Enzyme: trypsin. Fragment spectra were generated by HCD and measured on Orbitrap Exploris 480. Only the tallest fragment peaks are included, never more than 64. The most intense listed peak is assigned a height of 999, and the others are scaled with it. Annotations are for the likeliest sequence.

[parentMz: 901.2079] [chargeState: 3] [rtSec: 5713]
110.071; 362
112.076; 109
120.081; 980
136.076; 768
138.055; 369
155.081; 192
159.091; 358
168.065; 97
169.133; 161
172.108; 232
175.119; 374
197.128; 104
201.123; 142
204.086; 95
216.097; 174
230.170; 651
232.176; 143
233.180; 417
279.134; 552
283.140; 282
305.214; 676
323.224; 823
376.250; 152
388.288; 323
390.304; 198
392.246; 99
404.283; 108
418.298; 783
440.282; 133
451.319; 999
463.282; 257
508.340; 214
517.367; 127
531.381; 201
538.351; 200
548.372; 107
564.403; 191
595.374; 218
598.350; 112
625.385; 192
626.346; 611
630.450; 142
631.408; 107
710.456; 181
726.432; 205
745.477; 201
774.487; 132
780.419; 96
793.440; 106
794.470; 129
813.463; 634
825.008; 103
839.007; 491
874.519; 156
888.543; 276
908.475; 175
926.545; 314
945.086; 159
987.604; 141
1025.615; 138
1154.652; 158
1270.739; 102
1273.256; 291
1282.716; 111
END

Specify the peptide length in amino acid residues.
Residues: 16.

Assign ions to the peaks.
451.319 (y1 +K[TMTpro]), 538.351 (y2 +S), 625.385 (y3 +S), 726.432 (y4 +T), 813.463 (y5 +S), 926.545 (y6 +I), 1025.615 (y7 +V), 1154.652 (y8 +E), 1282.716 (y9 +Q), 418.298 (b1 +[TMTpro]-I), 531.381 (b2 +I), 630.450 (b3 +V), 745.477 (b4 +D), 874.519 (b5 +E), 987.604 (b6 +L), 710.456 (b7++ +K[TMTpro]), 774.487 (b8++ +Q), 839.007 (b9++ +E), 888.543 (b10++ +V), 945.086 (b11++ +I), 390.304 (a1), 305.214 (tag ion)

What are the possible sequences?
  [TMTpro]-IIVDELK[TMTpro]QEVISTSSK[TMTpro] (prob. 0.99)

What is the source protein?
Small ribosomal subunit protein RACK1 (RACK1, P63244), residues 265 to 280.

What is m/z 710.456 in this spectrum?
m/z 710.456 is due to b7++, that is, the first 7 residues (IIVDELK), charge 2+.

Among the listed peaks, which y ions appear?
y1, y2, y3, y4, y5, y6, y7, y8 and y9.